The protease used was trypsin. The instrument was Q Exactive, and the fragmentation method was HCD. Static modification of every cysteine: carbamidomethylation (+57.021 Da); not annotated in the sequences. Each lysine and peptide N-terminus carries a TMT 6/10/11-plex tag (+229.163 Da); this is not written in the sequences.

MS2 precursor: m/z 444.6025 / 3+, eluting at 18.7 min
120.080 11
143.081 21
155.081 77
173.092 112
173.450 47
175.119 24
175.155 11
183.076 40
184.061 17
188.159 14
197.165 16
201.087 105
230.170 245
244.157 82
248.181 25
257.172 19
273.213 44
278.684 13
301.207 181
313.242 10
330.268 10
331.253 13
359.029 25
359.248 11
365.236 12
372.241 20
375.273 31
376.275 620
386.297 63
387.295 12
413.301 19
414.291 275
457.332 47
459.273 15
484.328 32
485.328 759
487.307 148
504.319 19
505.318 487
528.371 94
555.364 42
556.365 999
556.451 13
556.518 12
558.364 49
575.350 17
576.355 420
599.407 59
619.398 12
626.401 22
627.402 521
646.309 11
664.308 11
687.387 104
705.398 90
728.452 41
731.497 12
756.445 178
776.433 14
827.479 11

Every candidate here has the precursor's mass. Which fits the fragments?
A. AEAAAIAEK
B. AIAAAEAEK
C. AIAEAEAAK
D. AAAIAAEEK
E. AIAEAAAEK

Which one? B, AIAAAEAEK. b and y ions matched in the spectrum: 6 for A, 12 for B, 4 for C, 9 for D and 8 for E.

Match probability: 0.99
Peak identities: b_4 at 556.365, b_3 at 485.328, y_1 at 376.275, b_5 at 627.402, y_2 at 505.318, y_3 at 576.355, b_2 at 414.291, whole tag at 230.170, b_1 at 301.207, b_6 at 756.445, y_2-H2O at 487.307, int AE-CO at 173.092, int AE at 201.087, y_4-H2O at 687.387, a_4 at 528.371, y_4 at 705.398, y_2-H2O²⁺ at 244.157, a_2 at 386.297, a_5 at 599.407, a_3 at 457.332, a_1 at 273.213, a_6 at 728.452, int AE-H2O at 183.076, int AA at 143.081, y_5 at 776.433, b_7 at 827.479, y_1-NH3 at 359.248